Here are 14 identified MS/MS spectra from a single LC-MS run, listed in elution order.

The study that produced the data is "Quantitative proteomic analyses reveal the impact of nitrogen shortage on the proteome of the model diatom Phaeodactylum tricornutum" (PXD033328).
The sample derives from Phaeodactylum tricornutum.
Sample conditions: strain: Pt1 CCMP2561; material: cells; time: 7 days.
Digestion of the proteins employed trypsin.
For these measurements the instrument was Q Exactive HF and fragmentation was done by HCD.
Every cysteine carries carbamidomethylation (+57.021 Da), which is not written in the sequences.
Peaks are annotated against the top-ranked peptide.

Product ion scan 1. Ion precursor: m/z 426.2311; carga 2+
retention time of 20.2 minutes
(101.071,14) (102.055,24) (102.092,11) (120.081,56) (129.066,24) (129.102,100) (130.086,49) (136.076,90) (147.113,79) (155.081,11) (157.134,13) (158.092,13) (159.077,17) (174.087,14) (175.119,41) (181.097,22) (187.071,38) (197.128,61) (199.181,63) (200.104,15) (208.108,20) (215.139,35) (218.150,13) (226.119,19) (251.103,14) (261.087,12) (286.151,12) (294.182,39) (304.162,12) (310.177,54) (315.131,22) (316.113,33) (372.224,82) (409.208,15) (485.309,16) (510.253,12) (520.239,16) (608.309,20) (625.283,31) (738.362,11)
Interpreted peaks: {"102.06": "immonium E", "129.10": "y1-H2O", "130.09": "y1-NH3", "136.08": "immonium Y", "147.11": "y1", "199.18": "a2", "310.18": "y2", "316.11": "int DAE", "510.25": "y4", "625.28": "y5", "738.36": "y6"}
Top candidate: LIDAEYK - very high, 99%
Protein's organism: Phaeodactylum tricornutum

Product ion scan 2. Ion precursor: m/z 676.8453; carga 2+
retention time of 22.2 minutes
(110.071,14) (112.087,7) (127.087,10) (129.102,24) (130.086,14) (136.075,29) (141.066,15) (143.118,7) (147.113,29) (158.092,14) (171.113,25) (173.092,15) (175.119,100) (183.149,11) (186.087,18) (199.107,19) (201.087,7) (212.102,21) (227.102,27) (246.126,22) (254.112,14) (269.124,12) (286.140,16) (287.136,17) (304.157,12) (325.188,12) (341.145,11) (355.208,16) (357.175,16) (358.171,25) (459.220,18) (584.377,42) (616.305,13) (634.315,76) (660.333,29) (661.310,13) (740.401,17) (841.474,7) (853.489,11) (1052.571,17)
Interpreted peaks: {"129.10": "y1-H2O", "130.09": "y1-NH3", "147.11": "y1", "158.09": "a3", "186.09": "b3", "584.38": "y6", "841.47": "y8", "1052.57": "y10"}
Top candidate: GGADPNEQPGGIIK - high, 90%
Protein's organism: Phaeodactylum tricornutum

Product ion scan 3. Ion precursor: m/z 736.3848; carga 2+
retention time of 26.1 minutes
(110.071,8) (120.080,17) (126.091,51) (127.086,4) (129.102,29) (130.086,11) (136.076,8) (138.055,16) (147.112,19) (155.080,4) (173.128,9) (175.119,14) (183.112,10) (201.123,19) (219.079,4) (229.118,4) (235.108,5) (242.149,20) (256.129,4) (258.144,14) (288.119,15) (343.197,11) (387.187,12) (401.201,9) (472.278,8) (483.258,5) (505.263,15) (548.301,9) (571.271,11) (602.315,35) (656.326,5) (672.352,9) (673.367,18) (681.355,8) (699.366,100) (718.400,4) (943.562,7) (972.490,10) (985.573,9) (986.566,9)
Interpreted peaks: {"129.10": "y1-H2O", "130.09": "y1-NH3", "147.11": "y1", "173.13": "a2", "183.11": "b2-H2O", "201.12": "b2", "229.12": "int DL", "288.12": "int TAD", "387.19": "b4", "401.20": "int TADL", "505.26": "y5", "602.32": "y6", "656.33": "b7-H2O", "681.36": "y7-H2O", "699.37": "y7", "972.49": "y10"}
Top candidate: VTADLSSVPPPSSSK - very high, 99%
Protein's organism: Phaeodactylum tricornutum

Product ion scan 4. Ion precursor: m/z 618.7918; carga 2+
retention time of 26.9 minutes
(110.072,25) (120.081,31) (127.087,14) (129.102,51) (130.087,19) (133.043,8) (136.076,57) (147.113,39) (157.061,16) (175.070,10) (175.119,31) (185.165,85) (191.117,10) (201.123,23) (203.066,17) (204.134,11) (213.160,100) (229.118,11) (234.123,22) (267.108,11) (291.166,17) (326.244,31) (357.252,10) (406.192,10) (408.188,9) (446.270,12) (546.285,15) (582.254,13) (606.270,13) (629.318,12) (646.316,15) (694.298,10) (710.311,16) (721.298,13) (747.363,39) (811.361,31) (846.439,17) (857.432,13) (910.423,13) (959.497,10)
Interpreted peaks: {"129.10": "y1-H2O", "130.09": "y1-NH3", "147.11": "y1", "175.07": "a2", "203.07": "b2", "546.29": "y5", "857.43": "y8-CH4SO"}
Top candidate: SDLDLM(ox)GNEVK - high, 90%
Protein's organism: Phaeodactylum tricornutum

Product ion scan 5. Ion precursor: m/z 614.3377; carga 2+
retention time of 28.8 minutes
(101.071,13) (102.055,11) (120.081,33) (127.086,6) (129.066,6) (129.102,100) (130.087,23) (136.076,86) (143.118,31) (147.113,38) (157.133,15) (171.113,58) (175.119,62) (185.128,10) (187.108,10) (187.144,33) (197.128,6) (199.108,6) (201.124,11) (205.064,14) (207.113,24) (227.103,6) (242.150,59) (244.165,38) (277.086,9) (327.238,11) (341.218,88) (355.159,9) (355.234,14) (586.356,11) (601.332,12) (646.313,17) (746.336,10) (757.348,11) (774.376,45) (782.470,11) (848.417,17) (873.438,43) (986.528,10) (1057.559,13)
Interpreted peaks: {"101.07": "immonium Q", "102.06": "immonium E", "143.12": "a2", "171.11": "b2", "175.12": "y1", "242.15": "b3", "327.24": "a4", "341.22": "int LVQ", "355.23": "b4", "646.31": "y5", "757.35": "y6-NH3", "774.38": "y6", "873.44": "y7", "986.53": "y8", "1057.56": "y9"}
Top candidate: VAALVQQEVDR - very high, 99%
Protein's organism: Phaeodactylum tricornutum

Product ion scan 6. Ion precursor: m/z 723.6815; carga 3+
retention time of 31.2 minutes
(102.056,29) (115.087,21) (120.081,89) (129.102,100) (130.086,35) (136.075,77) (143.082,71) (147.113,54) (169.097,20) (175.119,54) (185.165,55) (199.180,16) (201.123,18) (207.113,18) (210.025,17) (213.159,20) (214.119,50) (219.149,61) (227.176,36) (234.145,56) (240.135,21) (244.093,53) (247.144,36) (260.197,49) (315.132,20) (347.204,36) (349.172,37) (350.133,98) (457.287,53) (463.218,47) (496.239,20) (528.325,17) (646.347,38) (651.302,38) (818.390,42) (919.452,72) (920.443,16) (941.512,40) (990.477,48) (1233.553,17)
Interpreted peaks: {"102.06": "immonium E", "115.09": "a2", "129.10": "y1-H2O", "130.09": "y1-NH3", "143.08": "b2", "147.11": "y1", "214.12": "b3", "315.13": "int AEN", "457.29": "y4", "528.33": "y5", "941.51": "y9"}
Top candidate: AAAAENEEQWQGLNEAPGRK - high, 90%
Protein's organism: Phaeodactylum tricornutum

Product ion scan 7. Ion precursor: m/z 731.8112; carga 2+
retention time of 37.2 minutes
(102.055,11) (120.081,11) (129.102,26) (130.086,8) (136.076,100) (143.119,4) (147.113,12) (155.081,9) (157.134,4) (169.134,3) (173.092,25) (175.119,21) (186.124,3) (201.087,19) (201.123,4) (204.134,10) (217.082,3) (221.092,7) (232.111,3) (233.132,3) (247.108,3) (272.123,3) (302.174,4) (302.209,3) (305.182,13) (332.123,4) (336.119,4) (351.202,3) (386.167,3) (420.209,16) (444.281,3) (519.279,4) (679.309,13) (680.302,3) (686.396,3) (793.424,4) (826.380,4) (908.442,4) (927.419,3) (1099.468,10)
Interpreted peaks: {"102.06": "immonium E", "120.08": "immonium F", "129.10": "y1-H2O", "130.09": "y1-NH3", "136.08": "immonium Y", "147.11": "y1", "173.09": "a2", "186.12": "y2-H2O", "201.09": "b2", "204.13": "y2", "217.08": "int DT", "221.09": "int YG", "305.18": "y3", "336.12": "int YGD", "420.21": "y4", "519.28": "y5", "679.31": "y6", "826.38": "y7", "927.42": "y8", "1099.47": "y10"}
Top candidate: AEYGDTFCVDTGK - very high, 99%

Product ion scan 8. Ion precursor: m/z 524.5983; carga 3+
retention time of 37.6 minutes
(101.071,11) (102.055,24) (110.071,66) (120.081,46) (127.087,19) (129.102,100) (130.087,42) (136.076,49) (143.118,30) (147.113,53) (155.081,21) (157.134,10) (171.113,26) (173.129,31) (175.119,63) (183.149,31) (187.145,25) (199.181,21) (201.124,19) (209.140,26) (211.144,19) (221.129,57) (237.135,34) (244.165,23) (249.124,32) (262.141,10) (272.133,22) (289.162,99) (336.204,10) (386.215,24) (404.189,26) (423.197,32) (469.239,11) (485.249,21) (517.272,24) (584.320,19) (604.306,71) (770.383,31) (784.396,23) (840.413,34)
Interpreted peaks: {"110.07": "immonium H", "120.08": "immonium F", "143.12": "int VA-CO", "171.11": "int VA", "173.13": "int SI-CO", "175.12": "y1", "201.12": "int SI", "209.14": "int VH-CO", "221.13": "a2", "237.14": "int VH", "249.12": "b2", "272.13": "y2-NH3", "289.16": "y2", "336.20": "int VHV", "404.19": "y3", "423.20": "int HVAD", "485.25": "b4", "517.27": "y4", "584.32": "b5", "604.31": "y5", "770.38": "b7", "784.40": "y7-H2O"}
Top candidate: TFVHVADPTSIDNR - very high, 99%
Protein's organism: Phaeodactylum tricornutum

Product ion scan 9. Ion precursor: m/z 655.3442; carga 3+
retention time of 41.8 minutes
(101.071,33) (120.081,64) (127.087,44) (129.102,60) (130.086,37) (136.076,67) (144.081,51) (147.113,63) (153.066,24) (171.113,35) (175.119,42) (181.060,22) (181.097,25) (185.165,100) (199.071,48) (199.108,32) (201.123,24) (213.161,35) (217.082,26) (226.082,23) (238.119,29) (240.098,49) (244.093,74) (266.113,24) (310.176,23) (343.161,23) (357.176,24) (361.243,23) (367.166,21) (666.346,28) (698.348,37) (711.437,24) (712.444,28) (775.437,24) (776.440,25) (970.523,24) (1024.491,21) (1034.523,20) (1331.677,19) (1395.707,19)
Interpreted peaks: {"101.07": "immonium Q", "129.10": "y1-H2O", "130.09": "y1-NH3", "136.08": "immonium Y", "147.11": "y1", "185.17": "a2", "213.16": "b2", "343.16": "int VQD", "357.18": "int QDL", "698.35": "y12^2", "1034.52": "y9", "1395.71": "y12"}
Top candidate: IVQDLPTYAVERPTSM(ox)K - high, 90%
Protein's organism: Phaeodactylum tricornutum

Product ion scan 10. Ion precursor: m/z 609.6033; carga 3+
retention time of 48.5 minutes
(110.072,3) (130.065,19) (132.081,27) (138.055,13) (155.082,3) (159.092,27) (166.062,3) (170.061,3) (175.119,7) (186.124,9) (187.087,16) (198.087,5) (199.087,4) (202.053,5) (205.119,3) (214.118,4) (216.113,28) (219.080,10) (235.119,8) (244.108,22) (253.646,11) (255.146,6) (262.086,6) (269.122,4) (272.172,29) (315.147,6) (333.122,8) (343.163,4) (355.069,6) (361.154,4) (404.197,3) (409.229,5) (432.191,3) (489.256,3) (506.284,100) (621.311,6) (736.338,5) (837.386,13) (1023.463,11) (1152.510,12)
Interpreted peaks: {"110.07": "immonium H", "159.09": "immonium W", "175.12": "y1", "186.12": "int NV-CO", "205.12": "y3^2", "214.12": "int NV", "216.11": "a2", "219.08": "int AM(ox)", "235.12": "int PH", "244.11": "b2", "253.65": "y4^2", "255.15": "y2-NH3", "262.09": "int M(ox)N", "272.17": "y2", "315.15": "b3", "333.12": "int AM(ox)N", "343.16": "int NVE", "361.15": "int M(ox)NV", "409.23": "y3", "432.19": "int AM(ox)NV", "489.26": "y4-NH3", "506.28": "y4", "621.31": "y5", "736.34": "y6", "837.39": "y7", "1023.46": "y8", "1152.51": "y9"}
Top candidate: GWAM(ox)NVEWTDDPHPR - very high, 99%
Protein's organism: Phaeodactylum tricornutum

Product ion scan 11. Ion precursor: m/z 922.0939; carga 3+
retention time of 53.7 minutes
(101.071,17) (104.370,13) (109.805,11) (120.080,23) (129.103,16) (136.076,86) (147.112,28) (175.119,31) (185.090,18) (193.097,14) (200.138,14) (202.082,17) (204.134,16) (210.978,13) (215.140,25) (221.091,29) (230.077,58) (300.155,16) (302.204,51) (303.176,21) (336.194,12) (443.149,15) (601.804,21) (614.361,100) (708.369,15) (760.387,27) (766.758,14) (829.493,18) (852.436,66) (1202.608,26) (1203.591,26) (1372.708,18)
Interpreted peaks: {"120.08": "immonium F", "175.12": "y1", "185.09": "int PS", "202.08": "a2", "215.14": "int TI", "230.08": "b2", "303.18": "y3", "443.15": "b5-H2O", "601.80": "y12^2", "614.36": "y6", "760.39": "y15^2", "829.49": "y8", "852.44": "y17^2", "1202.61": "y12", "1372.71": "y14"}
Top candidate: DNSSGINEDEPSFGLGSNDSKPTIAGR - high, 90%

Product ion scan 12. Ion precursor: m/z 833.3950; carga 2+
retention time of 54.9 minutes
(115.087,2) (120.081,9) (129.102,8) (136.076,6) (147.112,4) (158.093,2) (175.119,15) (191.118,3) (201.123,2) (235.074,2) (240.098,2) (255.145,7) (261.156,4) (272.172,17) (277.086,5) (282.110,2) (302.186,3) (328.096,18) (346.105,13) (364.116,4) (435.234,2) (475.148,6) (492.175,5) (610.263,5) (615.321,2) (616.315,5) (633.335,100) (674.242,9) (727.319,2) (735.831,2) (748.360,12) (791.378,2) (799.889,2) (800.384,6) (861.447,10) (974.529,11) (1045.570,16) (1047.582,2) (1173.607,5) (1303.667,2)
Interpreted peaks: {"136.08": "immonium Y", "158.09": "y1-NH3", "175.12": "y1", "235.07": "int SM(ox)", "255.15": "y2-NH3", "272.17": "y2", "277.09": "int M(ox)E", "346.11": "b3-H2O", "364.12": "b3", "435.23": "y3", "475.15": "b4-H2O", "492.18": "int SM(ox)EQ", "615.32": "y5-H2O", "616.32": "y5-NH3", "633.34": "y5", "674.24": "b6-H2O", "748.36": "y6", "861.45": "y7", "974.53": "y8", "1045.57": "y9"}
Top candidate: ESM(ox)EQALLDPTYPR - very high, 99%
Protein's organism: Phaeodactylum tricornutum

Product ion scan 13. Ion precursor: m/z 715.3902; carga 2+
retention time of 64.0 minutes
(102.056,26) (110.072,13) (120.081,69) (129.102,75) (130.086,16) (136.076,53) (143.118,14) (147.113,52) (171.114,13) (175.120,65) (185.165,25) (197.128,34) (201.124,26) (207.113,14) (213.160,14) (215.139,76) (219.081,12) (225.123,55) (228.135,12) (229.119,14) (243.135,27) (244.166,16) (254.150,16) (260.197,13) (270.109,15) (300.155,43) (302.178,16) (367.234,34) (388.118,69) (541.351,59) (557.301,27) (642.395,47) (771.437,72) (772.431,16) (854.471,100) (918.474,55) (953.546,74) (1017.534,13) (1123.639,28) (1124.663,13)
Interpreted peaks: {"102.06": "a1", "175.12": "y1", "215.14": "a2", "225.12": "b2-H2O", "243.14": "b2", "254.15": "int PVG", "300.16": "b3", "367.23": "int PVGI", "541.35": "y5", "557.30": "y10-NH3^2", "642.40": "y6", "771.44": "y7", "854.47": "y8-CH4SO", "918.47": "y8", "953.55": "y9-CH4SO", "1017.53": "y9"}
Top candidate: ELGLVM(ox)ETPVGIR - very high, 99%
Protein's organism: Phaeodactylum tricornutum

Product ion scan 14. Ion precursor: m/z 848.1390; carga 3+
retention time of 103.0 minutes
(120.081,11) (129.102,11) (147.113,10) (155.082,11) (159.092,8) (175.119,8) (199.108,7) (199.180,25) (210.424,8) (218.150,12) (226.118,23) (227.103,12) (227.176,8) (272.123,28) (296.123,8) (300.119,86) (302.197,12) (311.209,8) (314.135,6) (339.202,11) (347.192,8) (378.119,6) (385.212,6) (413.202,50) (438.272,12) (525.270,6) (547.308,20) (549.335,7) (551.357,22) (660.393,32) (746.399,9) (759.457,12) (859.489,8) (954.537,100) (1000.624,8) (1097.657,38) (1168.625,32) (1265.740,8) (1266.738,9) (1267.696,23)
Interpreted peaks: {"129.10": "y1-H2O", "147.11": "y1", "199.18": "a2", "218.15": "y2", "226.12": "int APG", "227.18": "b2", "272.12": "int SSP", "296.12": "int PES-H2O", "314.14": "int PES", "339.20": "int PGAL", "347.19": "y3", "438.27": "int PGALV", "547.31": "y5", "549.34": "y11^2", "551.36": "int PGALVL", "660.39": "y6", "759.46": "y7", "859.49": "b8-H2O", "1097.66": "y11", "1265.74": "y13", "1266.74": "y13 M+1"}
Top candidate: LLATTYTLPESSPAPGALVLVTEAK - high, 90%
Protein's organism: Phaeodactylum tricornutum